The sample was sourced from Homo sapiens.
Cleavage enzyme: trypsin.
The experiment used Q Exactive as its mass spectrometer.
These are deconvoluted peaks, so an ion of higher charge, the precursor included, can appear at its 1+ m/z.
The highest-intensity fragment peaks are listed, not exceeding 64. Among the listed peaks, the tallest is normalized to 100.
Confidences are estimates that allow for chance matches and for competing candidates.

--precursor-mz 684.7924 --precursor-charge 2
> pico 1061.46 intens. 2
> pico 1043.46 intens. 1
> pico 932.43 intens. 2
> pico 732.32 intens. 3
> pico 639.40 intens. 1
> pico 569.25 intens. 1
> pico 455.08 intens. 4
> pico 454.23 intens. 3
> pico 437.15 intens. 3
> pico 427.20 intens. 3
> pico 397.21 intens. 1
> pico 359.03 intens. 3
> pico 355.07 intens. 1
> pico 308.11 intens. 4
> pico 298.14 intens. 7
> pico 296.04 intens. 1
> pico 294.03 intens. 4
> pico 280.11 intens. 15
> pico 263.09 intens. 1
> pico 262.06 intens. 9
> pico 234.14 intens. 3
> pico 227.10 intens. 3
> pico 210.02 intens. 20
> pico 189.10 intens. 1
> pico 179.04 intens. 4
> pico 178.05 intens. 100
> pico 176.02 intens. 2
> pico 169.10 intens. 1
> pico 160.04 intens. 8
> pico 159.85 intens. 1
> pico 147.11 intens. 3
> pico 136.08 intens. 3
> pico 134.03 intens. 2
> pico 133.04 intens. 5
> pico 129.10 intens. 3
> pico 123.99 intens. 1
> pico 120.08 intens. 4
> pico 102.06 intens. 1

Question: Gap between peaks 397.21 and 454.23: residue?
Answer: Gap of 57.02 observed, consistent with residue mass 57.02 for glycine (G).

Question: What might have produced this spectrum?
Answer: C(+57.02)FETVYDGYSK
Match probability: 99%

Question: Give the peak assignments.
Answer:
102.06: immonium E
120.08: immonium F
129.10: y1-H2O
133.04: a1
136.08: immonium Y
147.11: y1
234.14: y2
280.11: a2
308.11: b2
397.21: y3
437.15: b3
454.23: y4
569.25: y5
732.32: y6
932.43: y8
1043.46: y9-H2O

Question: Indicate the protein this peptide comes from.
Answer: Ly-6/neurotoxin-like protein 1 (LYNX1, P0DP58), residues 68 to 78.

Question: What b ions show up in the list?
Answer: b2 and b3.